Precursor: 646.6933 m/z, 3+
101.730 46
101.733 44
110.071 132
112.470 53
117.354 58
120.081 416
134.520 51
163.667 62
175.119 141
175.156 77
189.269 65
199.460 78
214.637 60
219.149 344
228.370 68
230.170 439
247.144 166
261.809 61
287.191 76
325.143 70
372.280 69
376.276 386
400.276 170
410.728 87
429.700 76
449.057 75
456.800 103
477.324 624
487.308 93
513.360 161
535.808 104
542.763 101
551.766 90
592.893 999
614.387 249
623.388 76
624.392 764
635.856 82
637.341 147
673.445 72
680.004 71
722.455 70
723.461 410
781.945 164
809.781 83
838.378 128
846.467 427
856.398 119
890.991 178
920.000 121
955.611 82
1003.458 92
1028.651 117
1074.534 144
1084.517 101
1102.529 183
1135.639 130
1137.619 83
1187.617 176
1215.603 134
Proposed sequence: VFEGNRPTNSIVFTK(tmt)
How sure: almost certain
Modifications: a TMT 6/10/11-plex tag on K15
Elemental formula: C85[13C]4H141N22[15N]O25
Theoretical neutral mass: 1937.0574 Da
Backbone bonds with an ion: 8 of 14
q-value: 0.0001
From protein: Glucose-6-phosphate isomerase (GPI, A0ABI7XMM7)
Observed mass: 1937.058 Da
Order not fixed by the main ion series: G4-S10
Peak labels:
- 624.392: y3
- 477.324: y2
- 230.170: intact tag
- 846.467: y13^2
- 120.081: imm(F)
- 723.461: y4
- 376.276: y1
- 219.149: a2
- 1102.529: b10
- 1187.617: a11
- 247.144: b2
- 781.945: y12^2
- 1074.534: a10
- 1215.603: b11
- 920.000: y14^2
- 542.763: b10-H2O^2
- 1084.517: b10-H2O
- 551.766: b10^2

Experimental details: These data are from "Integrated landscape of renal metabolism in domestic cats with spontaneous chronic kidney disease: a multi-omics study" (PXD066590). Organism(s): Felis catus. Sample details: material: kidney medulla. Proteins were subjected to digestion with trypsin. Source instrument: Orbitrap Fusion Lumos.